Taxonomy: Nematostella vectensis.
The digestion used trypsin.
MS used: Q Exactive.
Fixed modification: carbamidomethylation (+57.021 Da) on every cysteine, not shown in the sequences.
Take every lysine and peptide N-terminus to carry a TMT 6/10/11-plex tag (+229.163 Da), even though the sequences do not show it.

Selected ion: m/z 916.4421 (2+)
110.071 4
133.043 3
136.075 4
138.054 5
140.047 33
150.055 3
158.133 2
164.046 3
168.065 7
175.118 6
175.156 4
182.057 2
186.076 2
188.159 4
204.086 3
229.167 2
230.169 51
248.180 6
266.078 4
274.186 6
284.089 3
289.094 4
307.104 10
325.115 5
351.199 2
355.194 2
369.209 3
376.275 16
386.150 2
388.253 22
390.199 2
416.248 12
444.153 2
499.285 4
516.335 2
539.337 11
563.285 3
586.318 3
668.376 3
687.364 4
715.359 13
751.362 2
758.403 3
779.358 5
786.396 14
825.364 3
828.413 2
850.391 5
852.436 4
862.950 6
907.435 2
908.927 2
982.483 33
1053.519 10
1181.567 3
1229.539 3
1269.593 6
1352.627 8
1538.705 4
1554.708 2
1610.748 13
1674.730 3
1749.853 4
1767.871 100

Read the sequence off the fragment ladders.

With m/z 916.4421 and charge 2+, the precursor has a neutral mass of 1830.870 Da.

y ions in order from the C-terminus, measured from water plus a proton (19.018):
y1 376.275: +357.257 = K(+229.16)
y2 539.337: +163.062 = Y
y3 668.376: +129.039 = E
y4 828.413: +160.037 = C(+57.02)
y6 982.483: +154.070 = maybe G + P; order not shown
y7 1053.519: +71.036 = A
y9 1269.593: +216.074 = maybe D + T, or E + S; order not shown
From the final y ion to the whole peptide (MH+): 562.28 = maybe M(+15.99) + W, after taking off the terminal +229.16; order not shown

We read the b series from the N-terminus, starting from a proton (1.007):
b1 416.248: +415.241 = W with the terminal +229.16
b2 563.285: +147.037 = M(+15.99)
b4 779.358: +216.073 = maybe D + T, or E + S; order not shown
b5 850.391: +71.033 = A

From these steps alone: WM[Oxidation]<216.073>A<154.070>CEYK.

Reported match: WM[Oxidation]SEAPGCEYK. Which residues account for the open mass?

SE accounts for the 216.073 gap (calc. 216.075).
PG accounts for the 154.070 gap (calc. 154.074).
Whole peptide: calculated 1830.869 Da, measured 1830.870.

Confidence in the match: 0.99
Peaks accounted for:
* 376.28 = y1
* 539.34 = y2
* 668.38 = y3
* 828.41 = y4
* 982.48 = y6
* 1053.52 = y7
* 1269.59 = y9
* 416.25 = b1
* 563.29 = b2
* 779.36 = b4
* 850.39 = b5
* 1352.63 = y10-CH4SO
* 499.29 = b2-CH4SO
* 586.32 = b3-CH4SO
* 715.36 = b4-CH4SO
* 786.40 = b5-CH4SO
* 1229.54 = b9-CH4SO
* 388.25 = a1
* 751.36 = a4
* 907.44 = p-H2O^2+
* 386.15 = internal-APGC
* 444.15 = internal-PGCE
* 133.04 = immonium C(cam)
* 136.08 = immonium Y
* 230.17 = cleaved tag